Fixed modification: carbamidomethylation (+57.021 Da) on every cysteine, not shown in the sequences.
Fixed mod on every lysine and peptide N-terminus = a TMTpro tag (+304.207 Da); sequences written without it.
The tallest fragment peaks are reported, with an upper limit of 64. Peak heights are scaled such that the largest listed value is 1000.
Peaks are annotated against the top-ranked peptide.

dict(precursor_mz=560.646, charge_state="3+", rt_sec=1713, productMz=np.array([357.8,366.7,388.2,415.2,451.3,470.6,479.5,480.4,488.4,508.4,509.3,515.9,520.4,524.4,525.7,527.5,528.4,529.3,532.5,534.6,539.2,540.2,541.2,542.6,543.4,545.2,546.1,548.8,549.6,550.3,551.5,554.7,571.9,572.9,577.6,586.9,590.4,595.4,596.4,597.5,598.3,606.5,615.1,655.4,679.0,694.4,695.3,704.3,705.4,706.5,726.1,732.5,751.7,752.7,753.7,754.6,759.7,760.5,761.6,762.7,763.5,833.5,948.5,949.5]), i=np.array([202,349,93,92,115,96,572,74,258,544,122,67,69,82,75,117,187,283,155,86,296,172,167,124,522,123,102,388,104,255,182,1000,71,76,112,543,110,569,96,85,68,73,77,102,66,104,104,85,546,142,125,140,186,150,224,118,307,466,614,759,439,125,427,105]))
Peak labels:
451.3,y1
508.4,y2
595.4,y3
732.5,y4
366.7,y4^2+
488.4,y6^2+
590.4,b3
705.4,b4
833.5,b5
948.5,b6
543.4,b7^2+
586.9,b8^2+
606.5,b9-H2O^2+
554.7,parent-H2O^3+
509.3,y2 isotope
596.4,y3 isotope
706.5,b4 isotope
949.5,b6 isotope
What it could be:
#1 TALDQDHSGK | 99%
Monoisotopic mass: 1678.9135 Da
Intensity explained: 41%
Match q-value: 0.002
Protein: Switch-associated protein 70 (SWAP70, Q9UH65)
Protein positions: 17-26
Taxon: Homo sapiens
Order taken from the database: T1-L3

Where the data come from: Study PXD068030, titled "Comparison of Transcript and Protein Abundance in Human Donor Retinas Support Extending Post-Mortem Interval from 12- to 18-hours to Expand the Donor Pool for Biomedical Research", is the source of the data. This one is from Homo sapiens. Conditions of this sample: material: retina (macular punch inferior to fovea); mixed in multiplex: post-mortem interval 12 h and 18 h, 7 donors; fraction: high pH fraction 22% acetonitrile. The sample was digested using trypsin. Setup: Orbitrap Eclipse, CID. MS2 resolution: low (0.5 m/z tolerance).